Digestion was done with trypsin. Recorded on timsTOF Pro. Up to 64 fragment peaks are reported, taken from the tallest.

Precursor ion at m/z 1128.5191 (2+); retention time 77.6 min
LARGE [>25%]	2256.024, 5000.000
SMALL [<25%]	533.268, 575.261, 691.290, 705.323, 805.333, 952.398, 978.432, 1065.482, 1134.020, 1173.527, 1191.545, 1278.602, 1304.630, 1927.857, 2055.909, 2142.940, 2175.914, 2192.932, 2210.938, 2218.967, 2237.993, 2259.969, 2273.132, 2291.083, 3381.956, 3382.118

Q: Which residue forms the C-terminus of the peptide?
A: Lysine, i.e. K.

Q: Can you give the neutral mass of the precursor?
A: Taking the proton mass 1.00728 off the m/z and then multiplying by 2 gives 2255.024 Da.

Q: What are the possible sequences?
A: ISQGFGDC(cam)LNVIFNDDNAEK
Reliability: 99%

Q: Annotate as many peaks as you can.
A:
- y6, 691.29
- y7, 805.33
- y8, 952.40
- y9, 1065.48
- y11, 1278.60
- y17, 1927.86
- y18, 2055.91
- y19, 2142.94
- b5, 533.27
- b7, 705.32
- b9, 978.43
- b11, 1191.55
- b12, 1304.63
- b11-18, 1173.53
- precursor, 2256.02

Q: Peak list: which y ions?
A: y6, y7, y8, y9, y11, y17, y18 and y19.

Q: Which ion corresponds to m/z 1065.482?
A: The peak at m/z 1065.482 is assigned to y9, which represents the last 9 residues (IFNDDNAEK), charge 1+.

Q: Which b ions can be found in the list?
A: b5, b7, b9, b11 and b12.